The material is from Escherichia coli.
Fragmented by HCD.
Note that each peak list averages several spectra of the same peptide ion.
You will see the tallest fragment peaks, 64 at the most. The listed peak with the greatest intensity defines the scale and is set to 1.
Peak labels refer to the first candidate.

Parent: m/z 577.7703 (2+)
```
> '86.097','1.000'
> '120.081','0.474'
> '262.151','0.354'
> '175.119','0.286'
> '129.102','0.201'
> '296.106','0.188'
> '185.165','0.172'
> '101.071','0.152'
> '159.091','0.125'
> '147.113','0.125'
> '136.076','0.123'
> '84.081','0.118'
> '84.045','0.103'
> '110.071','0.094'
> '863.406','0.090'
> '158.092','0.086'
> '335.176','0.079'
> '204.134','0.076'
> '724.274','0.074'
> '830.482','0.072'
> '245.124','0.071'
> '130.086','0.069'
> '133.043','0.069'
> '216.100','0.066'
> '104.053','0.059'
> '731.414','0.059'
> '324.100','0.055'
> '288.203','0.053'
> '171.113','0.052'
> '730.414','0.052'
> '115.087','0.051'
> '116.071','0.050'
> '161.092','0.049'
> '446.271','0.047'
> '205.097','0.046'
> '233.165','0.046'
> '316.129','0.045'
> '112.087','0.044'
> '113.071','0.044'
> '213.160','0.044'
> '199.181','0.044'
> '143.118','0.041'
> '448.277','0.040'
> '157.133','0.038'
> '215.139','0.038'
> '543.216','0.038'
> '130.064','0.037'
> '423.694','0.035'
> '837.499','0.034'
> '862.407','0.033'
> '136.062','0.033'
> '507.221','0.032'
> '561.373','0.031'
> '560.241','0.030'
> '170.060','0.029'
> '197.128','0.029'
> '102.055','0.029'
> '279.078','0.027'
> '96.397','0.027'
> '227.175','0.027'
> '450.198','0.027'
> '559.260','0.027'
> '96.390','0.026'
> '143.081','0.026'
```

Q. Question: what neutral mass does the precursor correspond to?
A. It is 1153.526 Da, since (m/z − 1.00728) × 2 gives that value.

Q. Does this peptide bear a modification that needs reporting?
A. Yes (carbamidomethylation on C6 and deamidation on N8).

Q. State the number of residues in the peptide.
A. The peptide is 11 residues long.

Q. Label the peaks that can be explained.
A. 147.113 [y1+], 204.134 [y2+], 335.176 [y3+], 450.198 [y4+], 507.221 [y5+], 724.274 [y7+], 171.113 [b2+], 129.102 [y1-H2O+], 130.086 [y1-NH3+], 143.118 [a2+], 84.081 [K-NH3 immonium], 86.097 [L/I immonium], 104.053 [M immonium], 120.081 [F immonium], 133.043 [C(cam) immonium]

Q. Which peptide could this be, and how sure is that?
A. IGFIGC[+57.0215]GN[+0.9840]MGK
Estimated confidence: 99%